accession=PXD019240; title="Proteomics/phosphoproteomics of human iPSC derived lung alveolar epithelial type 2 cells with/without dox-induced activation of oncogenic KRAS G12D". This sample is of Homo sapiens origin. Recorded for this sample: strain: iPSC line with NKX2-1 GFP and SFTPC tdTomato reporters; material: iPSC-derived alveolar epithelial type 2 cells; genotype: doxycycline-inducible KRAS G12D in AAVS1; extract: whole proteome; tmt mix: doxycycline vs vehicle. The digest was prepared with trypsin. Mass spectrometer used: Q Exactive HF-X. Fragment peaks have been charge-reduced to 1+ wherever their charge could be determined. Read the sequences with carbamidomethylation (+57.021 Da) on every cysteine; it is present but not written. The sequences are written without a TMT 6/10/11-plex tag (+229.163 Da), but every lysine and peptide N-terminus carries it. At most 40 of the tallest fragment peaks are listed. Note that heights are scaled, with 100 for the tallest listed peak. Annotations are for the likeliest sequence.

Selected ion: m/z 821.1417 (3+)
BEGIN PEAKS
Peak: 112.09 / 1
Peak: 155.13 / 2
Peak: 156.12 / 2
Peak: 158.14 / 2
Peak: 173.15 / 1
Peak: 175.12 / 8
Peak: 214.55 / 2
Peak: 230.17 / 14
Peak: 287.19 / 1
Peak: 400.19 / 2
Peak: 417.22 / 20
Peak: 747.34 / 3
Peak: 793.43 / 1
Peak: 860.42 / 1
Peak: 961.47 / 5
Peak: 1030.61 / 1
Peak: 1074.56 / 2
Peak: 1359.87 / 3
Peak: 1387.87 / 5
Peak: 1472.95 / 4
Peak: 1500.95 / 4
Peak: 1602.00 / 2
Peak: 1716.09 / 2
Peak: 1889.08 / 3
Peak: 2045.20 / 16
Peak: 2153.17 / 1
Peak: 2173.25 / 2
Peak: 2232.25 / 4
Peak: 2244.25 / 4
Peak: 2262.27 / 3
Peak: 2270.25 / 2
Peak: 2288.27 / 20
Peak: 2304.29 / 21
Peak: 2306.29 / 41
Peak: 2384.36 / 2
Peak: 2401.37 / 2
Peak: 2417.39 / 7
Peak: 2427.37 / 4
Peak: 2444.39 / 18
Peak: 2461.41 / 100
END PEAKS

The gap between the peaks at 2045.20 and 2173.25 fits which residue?
Observed 128.05, residue mass 128.06, matched to glutamine (Q).

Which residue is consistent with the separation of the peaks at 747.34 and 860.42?
Difference 113.08, in line with leucine or isoleucine (L/I) (residue mass 113.08).

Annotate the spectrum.
2461.41 [parent+], 417.22 [y(3)+], 2045.20 [b(13)+], 230.17 [whole tag], 175.12 [y(1)+], 1387.87 [b(7)+], 961.47 [y(8)+], 1500.95 [b(8)+], 1472.95 [a(8)+], 1359.87 [a(7)+], 747.34 [y(6)+], 1602.00 [b(9)+], 1074.56 [y(9)+], 2173.25 [b(14)+], 400.19 [y(3)-NH3+], 287.19 [b(1)+], 860.42 [y(7)+], 112.09 [immonium R-NH3], 1030.61 [b(6)+]

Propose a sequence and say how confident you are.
{"GTGNKNKITITNDQNR": "near certain"}

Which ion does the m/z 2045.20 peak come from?
m/z 2045.20 is assigned as b(13)+, that is, the first 13 residues (GTGNKNKITITND), charge 1+.

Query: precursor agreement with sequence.
The expected m/z is 821.1412, making the error +0.6 ppm.

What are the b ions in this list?
b1, b6, b7, b8, b9, b13 and b14.